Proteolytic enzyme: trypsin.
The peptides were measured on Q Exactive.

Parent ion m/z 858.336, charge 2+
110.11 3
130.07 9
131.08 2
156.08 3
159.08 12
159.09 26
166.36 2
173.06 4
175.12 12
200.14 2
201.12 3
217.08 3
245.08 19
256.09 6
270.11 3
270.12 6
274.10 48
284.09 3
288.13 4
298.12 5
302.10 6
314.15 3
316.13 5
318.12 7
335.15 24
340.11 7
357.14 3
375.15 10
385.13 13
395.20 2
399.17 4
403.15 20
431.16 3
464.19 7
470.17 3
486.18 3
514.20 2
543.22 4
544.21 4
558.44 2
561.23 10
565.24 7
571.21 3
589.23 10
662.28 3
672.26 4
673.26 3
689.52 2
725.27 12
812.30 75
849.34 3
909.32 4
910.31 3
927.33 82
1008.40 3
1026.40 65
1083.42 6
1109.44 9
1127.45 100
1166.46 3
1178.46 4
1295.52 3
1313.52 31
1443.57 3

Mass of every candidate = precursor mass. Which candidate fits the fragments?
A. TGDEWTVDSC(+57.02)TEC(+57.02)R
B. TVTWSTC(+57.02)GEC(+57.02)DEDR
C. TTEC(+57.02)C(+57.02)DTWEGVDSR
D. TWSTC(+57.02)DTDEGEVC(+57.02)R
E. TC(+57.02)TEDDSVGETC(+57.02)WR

TGDEWTVDSC(+57.02)TEC(+57.02)R, labeled A. The b and y ions that match come to 14 for A, 2 for B, 1 for C, 3 for D and 1 for E.

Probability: 99%
Explained peaks: 131.08 = a2, 159.08 = b2, 159.09 = immonium W, 173.06 = int GD, 175.12 = y1, 201.12 = int TV, 217.08 = int DE-CO, 245.08 = int DE, 256.09 = b3-H2O, 270.12 = int WT-H2O, 274.10 = b3, 284.09 = int GDE-H2O, 288.13 = int WT, 298.12 = int EW-H2O, 302.10 = int GDE, 316.13 = int EW, 318.12 = y2-NH3, 335.15 = y2, 375.15 = a4, 385.13 = b4-H2O, 403.15 = b4, 431.16 = int DEW, 464.19 = y3, 561.23 = a5, 565.24 = y4, 571.21 = b5-H2O, 589.23 = b5, 672.26 = b6-H2O, 725.27 = y5, 812.30 = y6, 849.34 = precursor-H2O++, 909.32 = y7-H2O, 910.31 = y7-NH3, 927.33 = y7, 1008.40 = y8-H2O, 1026.40 = y8, 1109.44 = y9-H2O, 1127.45 = y9, 1295.52 = y10-H2O, 1313.52 = y10